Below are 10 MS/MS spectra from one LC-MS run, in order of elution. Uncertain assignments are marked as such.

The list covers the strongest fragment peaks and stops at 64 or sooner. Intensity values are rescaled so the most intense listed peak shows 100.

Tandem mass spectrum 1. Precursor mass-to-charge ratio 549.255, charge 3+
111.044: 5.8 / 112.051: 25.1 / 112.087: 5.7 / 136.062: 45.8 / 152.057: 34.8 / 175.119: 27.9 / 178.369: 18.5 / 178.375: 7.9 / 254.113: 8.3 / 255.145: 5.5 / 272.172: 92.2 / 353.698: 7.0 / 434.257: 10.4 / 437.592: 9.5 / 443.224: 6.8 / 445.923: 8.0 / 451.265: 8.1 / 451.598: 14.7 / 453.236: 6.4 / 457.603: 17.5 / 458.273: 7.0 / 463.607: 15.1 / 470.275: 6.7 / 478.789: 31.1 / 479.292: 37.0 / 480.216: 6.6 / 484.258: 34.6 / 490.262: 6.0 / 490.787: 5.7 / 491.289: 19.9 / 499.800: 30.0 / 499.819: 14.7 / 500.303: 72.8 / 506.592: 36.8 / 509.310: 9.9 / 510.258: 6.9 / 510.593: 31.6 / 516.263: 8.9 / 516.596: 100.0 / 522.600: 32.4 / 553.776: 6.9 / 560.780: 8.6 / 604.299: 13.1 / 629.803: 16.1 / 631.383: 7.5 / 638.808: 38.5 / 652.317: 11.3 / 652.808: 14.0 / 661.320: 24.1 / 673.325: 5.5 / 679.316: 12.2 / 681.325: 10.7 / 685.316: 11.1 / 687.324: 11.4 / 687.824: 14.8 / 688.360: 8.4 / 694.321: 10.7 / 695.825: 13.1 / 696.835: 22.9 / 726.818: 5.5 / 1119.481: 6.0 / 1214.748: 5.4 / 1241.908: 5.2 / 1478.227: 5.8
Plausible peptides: {"(tmtpro)-ERDAEQSSS(ph)PR": "moderate"}
Identified fragments: 112.087 [imm. R-NH3]; 175.119 [y1]; 255.145 [y2-NH3]; 272.172 [y2]; 434.257 [b1]; 453.236 [b5++]; 516.596 [precursor-H3PO4+++]; 560.780 [b7++]; 604.299 [b8++]; 638.808 [b9-H3PO4++]; 688.360 [b3-NH3]

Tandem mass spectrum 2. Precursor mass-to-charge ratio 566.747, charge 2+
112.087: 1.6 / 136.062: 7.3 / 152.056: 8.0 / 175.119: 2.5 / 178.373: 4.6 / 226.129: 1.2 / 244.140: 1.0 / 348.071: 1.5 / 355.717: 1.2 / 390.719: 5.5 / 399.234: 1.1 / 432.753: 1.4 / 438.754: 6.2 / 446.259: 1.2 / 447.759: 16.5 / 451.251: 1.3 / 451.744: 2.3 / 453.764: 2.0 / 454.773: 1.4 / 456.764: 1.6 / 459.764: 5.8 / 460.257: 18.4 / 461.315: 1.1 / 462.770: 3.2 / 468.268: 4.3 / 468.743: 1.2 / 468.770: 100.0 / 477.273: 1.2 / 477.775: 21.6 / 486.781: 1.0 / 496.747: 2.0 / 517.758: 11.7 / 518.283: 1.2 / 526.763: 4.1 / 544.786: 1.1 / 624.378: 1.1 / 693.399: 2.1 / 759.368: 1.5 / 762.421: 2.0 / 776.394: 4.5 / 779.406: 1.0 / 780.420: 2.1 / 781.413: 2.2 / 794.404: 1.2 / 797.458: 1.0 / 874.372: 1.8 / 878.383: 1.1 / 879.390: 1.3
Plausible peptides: unassigned

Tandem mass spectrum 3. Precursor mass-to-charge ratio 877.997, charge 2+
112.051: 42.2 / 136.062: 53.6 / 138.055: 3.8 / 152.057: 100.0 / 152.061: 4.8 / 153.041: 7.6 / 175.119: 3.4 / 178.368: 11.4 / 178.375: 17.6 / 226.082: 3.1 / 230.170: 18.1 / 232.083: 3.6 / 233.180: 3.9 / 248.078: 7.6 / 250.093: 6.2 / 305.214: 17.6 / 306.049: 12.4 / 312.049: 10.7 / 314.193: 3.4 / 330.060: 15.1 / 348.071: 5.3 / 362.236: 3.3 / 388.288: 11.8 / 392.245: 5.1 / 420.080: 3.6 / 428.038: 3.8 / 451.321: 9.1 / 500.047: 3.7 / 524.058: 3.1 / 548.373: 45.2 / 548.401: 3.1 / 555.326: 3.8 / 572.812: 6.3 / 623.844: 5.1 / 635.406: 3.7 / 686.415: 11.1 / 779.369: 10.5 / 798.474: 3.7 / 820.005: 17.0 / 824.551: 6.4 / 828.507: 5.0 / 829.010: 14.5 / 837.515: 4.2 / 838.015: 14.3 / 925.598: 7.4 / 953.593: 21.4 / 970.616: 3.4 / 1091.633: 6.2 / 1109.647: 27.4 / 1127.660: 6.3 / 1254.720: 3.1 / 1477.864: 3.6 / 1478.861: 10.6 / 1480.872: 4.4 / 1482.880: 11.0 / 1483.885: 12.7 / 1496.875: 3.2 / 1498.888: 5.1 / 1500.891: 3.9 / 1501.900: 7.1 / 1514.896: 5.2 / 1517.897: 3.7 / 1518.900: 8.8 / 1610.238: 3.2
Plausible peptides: {"(tmtpro)-SK(tmtpro)ES(ph)SPK(tmtpro)": "moderate", "(tmtpro)-SK(tmtpro)ESS(ph)PK(tmtpro)": "very low"}
Identified fragments (first sequence): 305.214 [cleaved tag]; 392.245 [b1]; 451.321 [y1]; 548.373 [y2]; 555.326 [b5-H3PO4++]; 635.406 [y3]; 824.551 [b2]; 829.010 [precursor-H3PO4++]; 925.598 [a3]; 953.593 [b3]; 1109.647 [b5-H3PO4]

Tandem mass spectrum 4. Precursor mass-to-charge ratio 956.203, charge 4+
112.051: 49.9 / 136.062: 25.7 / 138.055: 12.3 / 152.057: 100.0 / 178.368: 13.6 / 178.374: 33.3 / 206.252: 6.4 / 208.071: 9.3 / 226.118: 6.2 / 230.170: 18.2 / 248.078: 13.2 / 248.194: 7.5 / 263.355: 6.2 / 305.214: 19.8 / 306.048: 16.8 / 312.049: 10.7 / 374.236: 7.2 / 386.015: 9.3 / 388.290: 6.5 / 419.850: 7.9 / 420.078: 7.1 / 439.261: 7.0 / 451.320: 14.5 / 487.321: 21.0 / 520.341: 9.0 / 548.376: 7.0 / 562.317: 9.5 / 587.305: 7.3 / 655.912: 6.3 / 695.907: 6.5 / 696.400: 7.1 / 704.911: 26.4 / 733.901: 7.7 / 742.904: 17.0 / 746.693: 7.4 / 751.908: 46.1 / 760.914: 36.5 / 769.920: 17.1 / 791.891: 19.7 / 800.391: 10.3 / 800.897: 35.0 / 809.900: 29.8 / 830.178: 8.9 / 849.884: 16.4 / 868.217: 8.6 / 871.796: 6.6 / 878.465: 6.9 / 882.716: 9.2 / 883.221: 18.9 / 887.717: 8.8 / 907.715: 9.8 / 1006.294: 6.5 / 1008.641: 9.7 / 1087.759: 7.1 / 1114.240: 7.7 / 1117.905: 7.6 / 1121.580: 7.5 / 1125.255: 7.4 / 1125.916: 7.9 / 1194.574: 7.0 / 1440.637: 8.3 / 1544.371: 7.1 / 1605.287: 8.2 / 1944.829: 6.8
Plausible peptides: unassigned

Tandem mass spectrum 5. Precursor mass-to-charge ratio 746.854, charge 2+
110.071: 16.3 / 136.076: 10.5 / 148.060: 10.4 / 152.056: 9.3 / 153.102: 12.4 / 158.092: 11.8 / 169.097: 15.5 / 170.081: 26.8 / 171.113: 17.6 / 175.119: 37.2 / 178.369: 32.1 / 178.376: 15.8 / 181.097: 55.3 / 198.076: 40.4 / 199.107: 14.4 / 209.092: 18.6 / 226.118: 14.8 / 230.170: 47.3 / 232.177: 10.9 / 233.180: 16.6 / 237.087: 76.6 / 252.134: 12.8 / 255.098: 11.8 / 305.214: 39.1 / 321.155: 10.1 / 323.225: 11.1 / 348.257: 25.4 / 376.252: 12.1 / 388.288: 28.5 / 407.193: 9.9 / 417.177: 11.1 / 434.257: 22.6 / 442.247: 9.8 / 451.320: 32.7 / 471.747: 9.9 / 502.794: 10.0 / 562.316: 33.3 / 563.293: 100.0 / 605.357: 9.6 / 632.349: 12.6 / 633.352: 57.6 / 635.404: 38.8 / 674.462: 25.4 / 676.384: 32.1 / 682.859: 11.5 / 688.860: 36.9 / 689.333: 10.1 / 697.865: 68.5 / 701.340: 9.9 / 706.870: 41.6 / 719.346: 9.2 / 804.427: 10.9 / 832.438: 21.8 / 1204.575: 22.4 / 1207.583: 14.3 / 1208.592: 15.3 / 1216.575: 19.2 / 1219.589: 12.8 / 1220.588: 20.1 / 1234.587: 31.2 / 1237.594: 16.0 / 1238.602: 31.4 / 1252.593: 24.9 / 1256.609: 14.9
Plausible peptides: {"(tmtpro)-EIESS(ph)PQYR": "low", "(tmtpro)-EIES(ph)SPQYR": "very low"}
Identified fragments (first sequence): 136.076 [imm. Y]; 158.092 [y1-NH3]; 175.119 [y1]; 305.214 [cleaved tag]; 321.155 [y2-NH3]; 434.257 [b1]; 563.293 [y4]; 676.384 [b3]; 697.865 [precursor-H3PO4++]; 719.346 [y6-H3PO4]; 832.438 [b5-H3PO4]; 1220.588 [b8-H3PO4]

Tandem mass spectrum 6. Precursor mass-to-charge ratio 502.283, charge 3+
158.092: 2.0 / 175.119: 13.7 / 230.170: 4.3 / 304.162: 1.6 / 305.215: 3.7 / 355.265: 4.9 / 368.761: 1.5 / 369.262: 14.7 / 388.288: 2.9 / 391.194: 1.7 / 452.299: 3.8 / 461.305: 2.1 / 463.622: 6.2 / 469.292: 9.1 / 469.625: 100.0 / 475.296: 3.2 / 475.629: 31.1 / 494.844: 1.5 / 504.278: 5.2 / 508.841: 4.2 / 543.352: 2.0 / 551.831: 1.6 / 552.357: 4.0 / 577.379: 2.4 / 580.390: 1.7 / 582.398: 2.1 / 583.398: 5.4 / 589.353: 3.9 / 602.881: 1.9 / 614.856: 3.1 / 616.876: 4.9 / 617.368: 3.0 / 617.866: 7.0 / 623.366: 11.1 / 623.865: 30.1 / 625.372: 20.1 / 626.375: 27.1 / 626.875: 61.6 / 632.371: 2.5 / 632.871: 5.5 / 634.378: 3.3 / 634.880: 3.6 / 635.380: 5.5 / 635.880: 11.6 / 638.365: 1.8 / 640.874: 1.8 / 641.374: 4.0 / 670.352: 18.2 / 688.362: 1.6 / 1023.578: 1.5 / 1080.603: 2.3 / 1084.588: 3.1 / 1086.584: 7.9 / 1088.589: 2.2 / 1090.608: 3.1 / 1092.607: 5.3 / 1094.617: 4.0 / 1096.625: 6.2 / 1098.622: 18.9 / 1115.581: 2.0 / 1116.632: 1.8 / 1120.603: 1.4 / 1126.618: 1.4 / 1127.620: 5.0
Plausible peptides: {"(tmtpro)-K(tmtpro)PS(ph)LSER": "low"}
Identified fragments: 158.092 [y1-NH3]; 175.119 [y1]; 304.162 [y2]; 305.215 [cleaved tag]; 369.262 [b1++]; 391.194 [y3]; 452.299 [b3-H3PO4++]; 469.625 [precursor-H3PO4+++]; 504.278 [y4]; 508.841 [b4-H3PO4++]; 552.357 [b5-H3PO4++]; 616.876 [b6-H3PO4++]; 670.352 [y6-H3PO4]

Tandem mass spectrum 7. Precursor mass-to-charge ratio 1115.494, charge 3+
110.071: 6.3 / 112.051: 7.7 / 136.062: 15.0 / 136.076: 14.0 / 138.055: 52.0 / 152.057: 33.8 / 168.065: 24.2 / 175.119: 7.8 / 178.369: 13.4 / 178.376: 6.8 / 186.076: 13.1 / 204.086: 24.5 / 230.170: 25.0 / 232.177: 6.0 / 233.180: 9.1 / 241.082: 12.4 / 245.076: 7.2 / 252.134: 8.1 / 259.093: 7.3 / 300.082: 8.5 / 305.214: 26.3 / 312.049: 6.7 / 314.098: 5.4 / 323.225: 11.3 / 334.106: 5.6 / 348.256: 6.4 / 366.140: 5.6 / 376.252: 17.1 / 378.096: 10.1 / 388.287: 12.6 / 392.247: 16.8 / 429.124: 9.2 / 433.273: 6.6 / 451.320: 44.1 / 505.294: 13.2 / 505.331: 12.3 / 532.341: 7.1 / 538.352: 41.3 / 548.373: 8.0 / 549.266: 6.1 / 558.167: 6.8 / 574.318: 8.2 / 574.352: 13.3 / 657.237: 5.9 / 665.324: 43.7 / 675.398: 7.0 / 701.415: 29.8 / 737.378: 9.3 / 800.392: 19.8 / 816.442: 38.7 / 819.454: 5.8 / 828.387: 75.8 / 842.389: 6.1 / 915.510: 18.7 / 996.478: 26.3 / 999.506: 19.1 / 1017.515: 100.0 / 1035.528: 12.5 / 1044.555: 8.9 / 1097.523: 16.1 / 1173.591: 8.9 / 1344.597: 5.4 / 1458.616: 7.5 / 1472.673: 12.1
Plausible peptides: none found

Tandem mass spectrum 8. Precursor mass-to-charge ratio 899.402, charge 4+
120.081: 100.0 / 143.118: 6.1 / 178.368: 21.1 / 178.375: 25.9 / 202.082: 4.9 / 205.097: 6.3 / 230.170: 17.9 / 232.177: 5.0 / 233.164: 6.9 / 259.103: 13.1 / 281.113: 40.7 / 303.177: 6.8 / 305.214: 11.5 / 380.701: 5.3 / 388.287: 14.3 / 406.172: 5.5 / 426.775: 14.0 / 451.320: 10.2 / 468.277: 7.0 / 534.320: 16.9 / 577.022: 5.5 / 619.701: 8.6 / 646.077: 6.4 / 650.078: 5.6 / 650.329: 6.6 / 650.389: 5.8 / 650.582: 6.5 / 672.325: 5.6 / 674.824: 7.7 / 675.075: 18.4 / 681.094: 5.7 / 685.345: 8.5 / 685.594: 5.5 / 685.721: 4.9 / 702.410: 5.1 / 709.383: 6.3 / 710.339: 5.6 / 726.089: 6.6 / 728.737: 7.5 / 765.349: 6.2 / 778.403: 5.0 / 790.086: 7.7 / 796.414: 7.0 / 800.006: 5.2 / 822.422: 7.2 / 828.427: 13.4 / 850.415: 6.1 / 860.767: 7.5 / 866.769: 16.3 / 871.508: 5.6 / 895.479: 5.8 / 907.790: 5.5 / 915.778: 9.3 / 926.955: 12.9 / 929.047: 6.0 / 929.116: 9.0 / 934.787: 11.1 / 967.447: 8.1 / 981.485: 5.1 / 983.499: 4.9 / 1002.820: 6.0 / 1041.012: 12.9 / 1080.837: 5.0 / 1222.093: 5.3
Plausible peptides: unknown

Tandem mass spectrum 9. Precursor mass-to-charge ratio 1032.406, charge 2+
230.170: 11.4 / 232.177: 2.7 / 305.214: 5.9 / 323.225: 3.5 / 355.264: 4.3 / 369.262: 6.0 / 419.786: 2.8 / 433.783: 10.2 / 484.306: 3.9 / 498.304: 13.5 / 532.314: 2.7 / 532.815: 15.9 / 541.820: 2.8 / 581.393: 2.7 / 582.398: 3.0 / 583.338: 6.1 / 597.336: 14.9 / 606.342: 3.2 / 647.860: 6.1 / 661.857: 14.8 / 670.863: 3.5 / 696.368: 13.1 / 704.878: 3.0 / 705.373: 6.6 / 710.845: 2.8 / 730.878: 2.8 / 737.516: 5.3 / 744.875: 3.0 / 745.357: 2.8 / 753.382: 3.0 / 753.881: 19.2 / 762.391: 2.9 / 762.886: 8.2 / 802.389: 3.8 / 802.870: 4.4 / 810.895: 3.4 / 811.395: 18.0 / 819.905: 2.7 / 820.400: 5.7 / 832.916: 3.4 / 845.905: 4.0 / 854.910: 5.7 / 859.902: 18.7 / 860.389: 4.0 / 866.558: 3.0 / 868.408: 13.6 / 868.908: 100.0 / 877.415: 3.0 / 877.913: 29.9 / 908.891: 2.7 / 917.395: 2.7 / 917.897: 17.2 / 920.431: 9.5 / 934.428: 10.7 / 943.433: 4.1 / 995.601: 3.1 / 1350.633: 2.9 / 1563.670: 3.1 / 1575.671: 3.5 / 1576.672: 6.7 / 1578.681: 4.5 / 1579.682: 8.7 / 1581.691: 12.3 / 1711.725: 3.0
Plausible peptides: no confident match

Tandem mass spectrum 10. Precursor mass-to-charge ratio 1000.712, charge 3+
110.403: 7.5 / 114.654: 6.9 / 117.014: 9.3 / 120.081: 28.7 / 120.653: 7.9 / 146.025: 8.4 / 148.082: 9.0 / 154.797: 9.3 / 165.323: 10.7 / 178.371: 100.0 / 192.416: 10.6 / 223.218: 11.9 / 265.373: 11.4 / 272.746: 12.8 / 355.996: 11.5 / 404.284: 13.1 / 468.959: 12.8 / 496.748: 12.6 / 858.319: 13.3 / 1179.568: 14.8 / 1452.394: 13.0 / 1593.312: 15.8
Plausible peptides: no confident match

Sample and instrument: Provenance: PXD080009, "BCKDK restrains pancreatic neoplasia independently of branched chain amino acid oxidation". Taxon: Mus musculus. Conditions of this sample: material: pancreas tissue; extract: phosphopeptide enrichment (Fe-NTA). The digestion used trypsin. Data were collected with HCD fragmentation on Orbitrap Fusion Lumos.